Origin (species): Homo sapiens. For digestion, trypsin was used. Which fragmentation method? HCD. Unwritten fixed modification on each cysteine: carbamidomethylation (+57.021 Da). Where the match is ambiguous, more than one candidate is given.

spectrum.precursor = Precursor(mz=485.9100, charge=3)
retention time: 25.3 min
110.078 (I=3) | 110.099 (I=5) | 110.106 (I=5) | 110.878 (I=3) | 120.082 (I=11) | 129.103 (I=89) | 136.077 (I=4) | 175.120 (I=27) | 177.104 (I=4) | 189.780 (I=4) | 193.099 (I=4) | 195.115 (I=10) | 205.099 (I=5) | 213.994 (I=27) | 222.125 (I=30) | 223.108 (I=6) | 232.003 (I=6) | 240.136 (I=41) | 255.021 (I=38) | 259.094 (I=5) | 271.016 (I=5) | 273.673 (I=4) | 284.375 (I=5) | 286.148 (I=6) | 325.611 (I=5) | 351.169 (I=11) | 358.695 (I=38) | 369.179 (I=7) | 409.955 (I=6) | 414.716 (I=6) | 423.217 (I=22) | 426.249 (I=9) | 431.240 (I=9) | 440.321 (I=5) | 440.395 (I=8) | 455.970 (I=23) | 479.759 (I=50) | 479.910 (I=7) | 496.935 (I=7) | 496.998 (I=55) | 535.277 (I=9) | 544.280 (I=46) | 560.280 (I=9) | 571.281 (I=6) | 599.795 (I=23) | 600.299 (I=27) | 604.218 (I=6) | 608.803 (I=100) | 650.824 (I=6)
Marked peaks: y1 +R 175.120, y3 +QQ 431.240, y4 +E 560.280, y5++ +R 358.695, y6++ +E 423.217, y7++ +L 479.759, y8++ +E 544.280, y9++ +E 608.803, b2 +(pyro)-QK 240.136, b3 +E 369.179, y8-H2O++ 535.277, y9-H2O++ 599.795, b2-H2O 222.125, b2-NH3 223.108, b3-H2O 351.169, prec-H2O+++ 479.910, int EE 259.094, y9-H2O++ iso1 600.299
Proposed peptides:
  (pyro)-QKEELEREQQR, 0.90
Monoisotopic mass: 1454.7114 Da | Backbone bonds with an ion: 8 of 10 | Protein match: Biogenesis of lysosome-related organelles complex 1 subunit 6 (BLOC1S6, Q9UL45) | Protein positions: 144-154 | Measured neutral mass: 1454.708 Da